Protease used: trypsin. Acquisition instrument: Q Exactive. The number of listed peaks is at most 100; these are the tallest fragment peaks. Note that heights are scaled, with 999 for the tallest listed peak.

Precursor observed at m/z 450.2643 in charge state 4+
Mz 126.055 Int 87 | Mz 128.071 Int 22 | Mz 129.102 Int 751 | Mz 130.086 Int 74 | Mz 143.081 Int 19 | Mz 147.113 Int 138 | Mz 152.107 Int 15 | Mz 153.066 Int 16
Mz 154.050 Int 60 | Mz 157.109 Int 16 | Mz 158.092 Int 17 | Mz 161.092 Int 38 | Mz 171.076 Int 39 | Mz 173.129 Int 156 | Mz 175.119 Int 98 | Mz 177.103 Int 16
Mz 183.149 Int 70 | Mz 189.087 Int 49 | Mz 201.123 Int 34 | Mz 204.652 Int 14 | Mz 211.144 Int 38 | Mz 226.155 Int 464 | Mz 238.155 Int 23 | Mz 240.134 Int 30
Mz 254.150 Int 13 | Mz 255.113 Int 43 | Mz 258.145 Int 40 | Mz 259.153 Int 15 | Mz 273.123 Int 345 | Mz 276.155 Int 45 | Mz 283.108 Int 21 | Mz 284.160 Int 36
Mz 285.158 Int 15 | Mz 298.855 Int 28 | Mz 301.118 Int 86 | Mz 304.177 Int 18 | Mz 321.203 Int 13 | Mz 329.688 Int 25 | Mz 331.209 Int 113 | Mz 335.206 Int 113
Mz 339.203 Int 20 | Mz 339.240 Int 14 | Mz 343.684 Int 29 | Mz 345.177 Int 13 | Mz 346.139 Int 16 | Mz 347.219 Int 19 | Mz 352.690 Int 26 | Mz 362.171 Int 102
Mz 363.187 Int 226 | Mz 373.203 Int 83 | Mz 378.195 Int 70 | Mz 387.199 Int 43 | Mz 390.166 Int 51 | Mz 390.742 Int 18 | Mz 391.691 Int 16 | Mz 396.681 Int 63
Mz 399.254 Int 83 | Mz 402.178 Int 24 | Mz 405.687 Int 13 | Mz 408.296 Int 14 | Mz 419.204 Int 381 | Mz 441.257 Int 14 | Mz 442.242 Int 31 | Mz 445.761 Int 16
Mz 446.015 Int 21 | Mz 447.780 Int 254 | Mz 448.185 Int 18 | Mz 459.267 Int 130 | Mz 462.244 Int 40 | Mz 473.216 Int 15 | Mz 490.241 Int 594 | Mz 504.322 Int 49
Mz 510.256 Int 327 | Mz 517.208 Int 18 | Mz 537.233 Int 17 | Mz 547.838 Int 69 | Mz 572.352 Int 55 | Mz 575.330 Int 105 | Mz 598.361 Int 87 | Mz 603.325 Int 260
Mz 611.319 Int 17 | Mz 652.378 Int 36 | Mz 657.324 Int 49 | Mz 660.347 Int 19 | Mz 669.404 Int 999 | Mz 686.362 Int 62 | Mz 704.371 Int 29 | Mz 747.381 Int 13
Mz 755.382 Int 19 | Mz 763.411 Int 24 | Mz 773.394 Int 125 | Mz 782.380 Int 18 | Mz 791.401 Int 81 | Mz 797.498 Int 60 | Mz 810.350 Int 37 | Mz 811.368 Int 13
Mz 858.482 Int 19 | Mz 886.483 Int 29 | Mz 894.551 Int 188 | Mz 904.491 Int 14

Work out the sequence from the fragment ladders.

The precursor has m/z 450.2643 and charge 4+, which gives a neutral mass of 1797.028 Da.

Reading the y ions from the C-terminus, with water plus a proton (19.018) as the start:
y1 175.119: +156.101 = R
y 331.209: +156.090 = a gap that could be R, or G + V
y 459.267: +128.058 = Q
y 572.352: +113.085 = L/I
y 669.404: +97.052 = P
y 797.498: +128.094 = K
y 894.551: +97.053 = P
How far from the last y ion to MH+? 903.48 = a gap, not read here

Stepping through the b ions from the N-terminus, beginning from a proton (1.007):
b2 304.177: +303.170 = a gap that could be F + R
b3 419.204: +115.027 = D
b4 490.241: +71.037 = A
b5 603.325: +113.084 = L/I
b6 704.371: +101.046 = T
b7 791.401: +87.030 = S
b8 904.491: +113.090 = L/I

Partial sequence: <gap 303.170>DALTSLPKPLQ<gap 156.090>R. Any L could be I.

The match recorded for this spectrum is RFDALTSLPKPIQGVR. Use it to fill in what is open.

- RF: calculated 303.170, observed 303.170
- GV: calculated 156.090, observed 156.090
Calculated mass 1797.026 Da; observed 1797.028 Da.

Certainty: secure
Marked peaks: y1-H2O+ at 157.109, y1-NH3+ at 158.092, TS-CO internal at 161.092, TS-H2O internal at 171.076, SL-CO internal at 173.129, y1+ at 175.119, LP-CO internal at 183.149, TS internal at 189.087, SL internal at 201.123, LP internal at 211.144, PK internal at 226.155, QGV internal at 285.158, y8+++ at 298.855, b2+ at 304.177, y3+ at 331.209, y6++ at 335.206, PIQ internal at 339.203, LPK internal at 339.240, b6-H2O++ at 343.684, b6++ at 352.690, b7-H2O++ at 387.199, y7-NH3++ at 390.742, y7++ at 399.254, b3-NH3+ at 402.178, b3+ at 419.204, y4-H2O+ at 441.257, y4-NH3+ at 442.242, p-H2O++++ at 445.761, p-H2O++++ M+1 at 446.015, y8++ at 447.780, y4+ at 459.267, a4+ at 462.244, b4-NH3+ at 473.216, b4+ at 490.241, y9++ at 504.322, y10++ at 547.838, y5+ at 572.352, a5+ at 575.330, y11++ at 598.361, b5+ at 603.325, y6-NH3+ at 652.378, y6+ at 669.404, b6-H2O+ at 686.362, b6+ at 704.371, a7+ at 763.411, b7-H2O+ at 773.394, b7+ at 791.401, y7+ at 797.498, b8-H2O+ at 886.483, y8+ at 894.551, b8+ at 904.491